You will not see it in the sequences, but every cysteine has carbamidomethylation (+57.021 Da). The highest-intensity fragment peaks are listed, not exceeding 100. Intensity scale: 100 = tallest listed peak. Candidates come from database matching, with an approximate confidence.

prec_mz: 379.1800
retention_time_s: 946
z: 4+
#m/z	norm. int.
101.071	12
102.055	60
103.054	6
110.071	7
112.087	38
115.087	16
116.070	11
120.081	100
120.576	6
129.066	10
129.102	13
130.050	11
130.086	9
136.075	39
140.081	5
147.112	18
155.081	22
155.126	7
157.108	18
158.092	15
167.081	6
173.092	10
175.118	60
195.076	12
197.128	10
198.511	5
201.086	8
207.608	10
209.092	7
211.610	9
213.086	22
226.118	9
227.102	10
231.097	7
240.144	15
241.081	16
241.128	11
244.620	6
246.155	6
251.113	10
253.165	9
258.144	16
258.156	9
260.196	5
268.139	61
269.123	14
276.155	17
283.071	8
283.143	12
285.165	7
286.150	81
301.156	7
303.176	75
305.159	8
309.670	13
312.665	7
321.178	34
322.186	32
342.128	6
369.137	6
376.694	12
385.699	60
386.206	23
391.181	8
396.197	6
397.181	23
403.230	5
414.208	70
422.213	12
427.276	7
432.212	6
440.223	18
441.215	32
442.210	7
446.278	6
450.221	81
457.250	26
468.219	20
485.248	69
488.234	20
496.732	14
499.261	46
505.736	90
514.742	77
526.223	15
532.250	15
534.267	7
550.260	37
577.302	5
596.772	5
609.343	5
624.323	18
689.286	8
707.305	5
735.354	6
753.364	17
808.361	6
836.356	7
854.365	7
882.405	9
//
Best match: REQAEEERYFR with an M+1 precursor
Match confidence: more likely than not
Other possibilities: REQ[+0.9840]AEEERYFR (less likely)
The 1 Da shift has two readings: isotope or deamidation.
Taxon: Homo sapiens
Assigned peaks, assuming the first:
imm(Q): 101.071
imm(E): 102.055
imm(R-NH3): 112.087
imm(F): 120.081
imm(Y): 136.075
y1-H2O: 157.108
y1-NH3: 158.092
int AE-CO: 173.092
y1: 175.118
int AE: 201.086
b3++: 207.608
a2: 258.156
b2-H2O: 268.139
b2-NH3: 269.123
b2: 286.150
y2-NH3: 305.159
y4-NH3++: 312.665
y4++: 321.178
y2: 322.186
y5-H2O++: 376.694
y5++: 385.699
b3-H2O: 396.197
b3-NH3: 397.181
b3: 414.208
y6-H2O++: 441.215
y6++: 450.221
a4: 457.250
b4-NH3: 468.219
b4: 485.248
b8-H2O++: 505.736
b8++: 514.742
y8++: 550.260
y4-NH3: 624.323
y5-NH3: 753.364
b7-H2O: 854.365
y6-NH3: 882.405

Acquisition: Sample organism: Homo sapiens. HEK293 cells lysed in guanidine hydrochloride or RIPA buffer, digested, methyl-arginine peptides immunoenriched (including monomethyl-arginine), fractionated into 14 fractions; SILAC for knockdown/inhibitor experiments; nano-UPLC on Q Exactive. Recorded for this sample: strain: HEK293; material: cells; extract: total proteome; method: SILAC labelling; fraction: 07. Proteins were cut into peptides with trypsin. How were the ions fragmented? By HCD.